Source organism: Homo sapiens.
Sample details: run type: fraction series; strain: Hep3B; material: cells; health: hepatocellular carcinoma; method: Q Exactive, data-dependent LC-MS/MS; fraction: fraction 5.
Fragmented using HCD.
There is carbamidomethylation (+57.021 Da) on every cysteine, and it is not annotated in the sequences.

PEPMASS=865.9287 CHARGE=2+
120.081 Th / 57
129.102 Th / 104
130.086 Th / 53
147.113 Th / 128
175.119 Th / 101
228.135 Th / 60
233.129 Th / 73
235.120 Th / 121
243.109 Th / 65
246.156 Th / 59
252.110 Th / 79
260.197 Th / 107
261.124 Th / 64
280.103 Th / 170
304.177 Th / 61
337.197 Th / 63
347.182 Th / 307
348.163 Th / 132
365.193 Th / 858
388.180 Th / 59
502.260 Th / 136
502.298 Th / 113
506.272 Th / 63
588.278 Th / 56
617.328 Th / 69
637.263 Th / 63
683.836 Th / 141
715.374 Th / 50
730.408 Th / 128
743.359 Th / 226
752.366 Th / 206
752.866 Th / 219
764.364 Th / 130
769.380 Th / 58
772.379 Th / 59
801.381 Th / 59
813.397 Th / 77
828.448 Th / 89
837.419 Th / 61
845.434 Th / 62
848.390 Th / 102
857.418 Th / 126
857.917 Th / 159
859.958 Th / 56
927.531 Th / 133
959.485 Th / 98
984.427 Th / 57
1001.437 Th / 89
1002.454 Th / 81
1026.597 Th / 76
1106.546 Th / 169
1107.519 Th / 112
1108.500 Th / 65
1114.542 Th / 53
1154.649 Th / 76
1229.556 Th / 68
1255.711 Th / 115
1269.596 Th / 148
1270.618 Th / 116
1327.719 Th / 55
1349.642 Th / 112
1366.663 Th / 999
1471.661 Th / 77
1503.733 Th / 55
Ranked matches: {"LNHPYFNDLDNQIK": "99%"}
Mods: none; Chemical formula: C78H115N21O24; Theoretical neutral mass: 1729.8424 Da; Share of listed intensity explained: 72%; Cleavages seen: 11 of 13; Measured neutral mass: 1729.843 Da
Fragment assignments: 120.081 F immonium | 129.102 y1-H2O+ | 130.086 y1-NH3+ | 147.113 y1+ | 228.135 b2+ | 233.129 int. PY-CO | 235.120 int. HP | 243.109 int. NQ | 252.110 int. NH | 260.197 y2+ | 261.124 int. PY | 337.197 a3+ | 347.182 b3-H2O+ | 348.163 b3-NH3+ | 365.193 b3+ | 502.298 y4+ | 617.328 y5+ | 637.263 int. PYFND | 683.836 y11++ | 730.408 y6+ | 743.359 y12-H2O++ | 752.366 y12++ | 752.866 y12++ iso1 | 772.379 b6+ | 845.434 y7+ | 857.418 parent-NH3++ | 857.917 parent-NH3++ iso1 | 959.485 y8+ | 984.427 b8-NH3+ | 1001.437 b8+ | 1106.546 y9+ | 1114.542 b9+ | 1229.556 b10+ | 1269.596 y10+ | 1349.642 y11-NH3+ | 1366.663 y11+ | 1471.661 b12+ | 1503.733 y12+